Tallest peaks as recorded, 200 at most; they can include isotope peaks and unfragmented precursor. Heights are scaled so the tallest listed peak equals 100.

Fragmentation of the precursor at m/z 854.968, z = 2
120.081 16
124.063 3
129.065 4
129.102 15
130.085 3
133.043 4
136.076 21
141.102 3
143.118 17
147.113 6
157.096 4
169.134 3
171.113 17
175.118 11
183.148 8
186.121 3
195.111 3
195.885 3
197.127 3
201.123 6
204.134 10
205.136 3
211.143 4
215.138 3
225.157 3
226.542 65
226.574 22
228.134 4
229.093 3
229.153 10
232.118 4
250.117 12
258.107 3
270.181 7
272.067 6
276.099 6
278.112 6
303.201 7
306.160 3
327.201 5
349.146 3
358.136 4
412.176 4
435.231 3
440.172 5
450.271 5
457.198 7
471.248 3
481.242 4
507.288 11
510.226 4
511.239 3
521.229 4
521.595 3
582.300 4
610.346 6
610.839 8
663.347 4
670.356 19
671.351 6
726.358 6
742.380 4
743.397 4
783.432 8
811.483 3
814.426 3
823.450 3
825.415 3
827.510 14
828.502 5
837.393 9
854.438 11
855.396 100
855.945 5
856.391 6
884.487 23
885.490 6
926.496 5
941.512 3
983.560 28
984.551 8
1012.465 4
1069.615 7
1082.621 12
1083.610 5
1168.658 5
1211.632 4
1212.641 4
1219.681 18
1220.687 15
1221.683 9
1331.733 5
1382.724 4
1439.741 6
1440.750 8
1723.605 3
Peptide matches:
  GIVGGNEVVTIYGFVGK [near certain]
Formula: C79H125N19O23 | Matched intensity: 35% | Cleavages seen: 14 of 16 | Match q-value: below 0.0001 | From protein: adenosylhomocysteine nucleosidase (Ferpe_1039, H9UCA3) | Protein positions: 36-52 | Organism: Fervidobacterium pennivorans | Residues whose order the peaks leave open: G1-I2, N6-E7
Marked peaks: 147.11 -> y1, 204.13 -> y2, 303.20 -> y3, 450.27 -> y4, 507.29 -> y5, 670.36 -> y6, 783.43 -> y7, 884.49 -> y8, 983.56 -> y9, 1082.62 -> y10, 663.35 -> y12^2, 1382.72 -> y13, 1439.74 -> y14, 171.11 -> b2, 270.18 -> b3, 327.20 -> b4, 926.50 -> b10, 129.10 -> y1-H2O, 130.09 -> y1-NH3, 186.12 -> y2-H2O, 481.24 -> b6-NH3, 143.12 -> a2, 229.09 -> int(GGN), 358.14 -> int(GGNE), 120.08 -> imm(F), 136.08 -> imm(Y), 205.14 -> y2 M+1, 885.49 -> y8 M+1, 1440.75 -> y14 M+1

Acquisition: Sample origin: Fervidobacterium pennivorans DSM 9078. Proteins were extracted by bead-beating, briefly run into SDS-PAGE as a single band, alkylated and digested with trypsin. Peptides were analysed on an Orbitrap Exploris 480 in data-dependent mode and quantified by spectral counting. Digested with trypsin. The spectra were recorded on Orbitrap Exploris 480.